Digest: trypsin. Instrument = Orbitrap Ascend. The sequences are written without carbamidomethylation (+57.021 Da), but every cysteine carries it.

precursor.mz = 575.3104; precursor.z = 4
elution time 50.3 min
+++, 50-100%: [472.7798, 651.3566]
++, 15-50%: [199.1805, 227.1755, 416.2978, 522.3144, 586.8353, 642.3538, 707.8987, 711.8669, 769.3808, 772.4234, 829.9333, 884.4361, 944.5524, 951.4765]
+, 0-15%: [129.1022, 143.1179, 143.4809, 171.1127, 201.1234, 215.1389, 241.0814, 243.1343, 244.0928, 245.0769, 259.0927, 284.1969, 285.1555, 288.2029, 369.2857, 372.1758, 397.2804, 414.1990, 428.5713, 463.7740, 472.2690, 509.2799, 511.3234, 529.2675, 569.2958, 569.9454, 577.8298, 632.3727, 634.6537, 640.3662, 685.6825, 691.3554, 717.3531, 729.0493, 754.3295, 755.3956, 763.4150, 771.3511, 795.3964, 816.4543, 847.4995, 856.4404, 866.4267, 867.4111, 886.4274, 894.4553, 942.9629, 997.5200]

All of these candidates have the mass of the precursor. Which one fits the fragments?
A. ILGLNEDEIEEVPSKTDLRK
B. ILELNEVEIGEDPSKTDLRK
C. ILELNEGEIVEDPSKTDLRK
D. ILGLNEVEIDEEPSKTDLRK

It is A, ILGLNEDEIEEVPSKTDLRK. Looking at matched b and y ions, we get 25 for A, 8 for B, 8 for C and 16 for D.

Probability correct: 99%
Assignments: 416.2978 = y3; 632.3727 = y5; 847.4995 = y7; 944.5524 = y8; 472.7798 = y8^2; 522.3144 = y9^2; 586.8353 = y10^2; 651.3566 = y11^2; 707.8987 = y12^2; 472.2690 = y12^3; 772.4234 = y13^2; 829.9333 = y14^2; 894.4553 = y15^2; 951.4765 = y16^2; 634.6537 = y16^3; 691.3554 = y18^3; 729.0493 = y19^3; 227.1755 = b2; 284.1969 = b3; 397.2804 = b4; 511.3234 = b5; 640.3662 = b6; 755.3956 = b7; 884.4361 = b8; 997.5200 = b9; 129.1022 = y1-H2O; 463.7740 = y8-H2O^2; 577.8298 = y10-H2O^2; 642.3538 = y11-H2O^2; 763.4150 = y13-H2O^2; 942.9629 = y16-NH3^2; 866.4267 = b8-H2O; 867.4111 = b8-NH3; 199.1805 = a2; 369.2857 = a4; 856.4404 = a8; 143.1179 = int. LG-CO; 171.1127 = int. LG; 215.1389 = int. EI-CO; 241.0814 = int. EE-H2O; 243.1343 = int. EI; 244.0928 = int. NE; 245.0769 = int. ED; 259.0927 = int. EE; 285.1555 = int. GLN; 372.1758 = int. EIE; 414.1990 = int. GLNE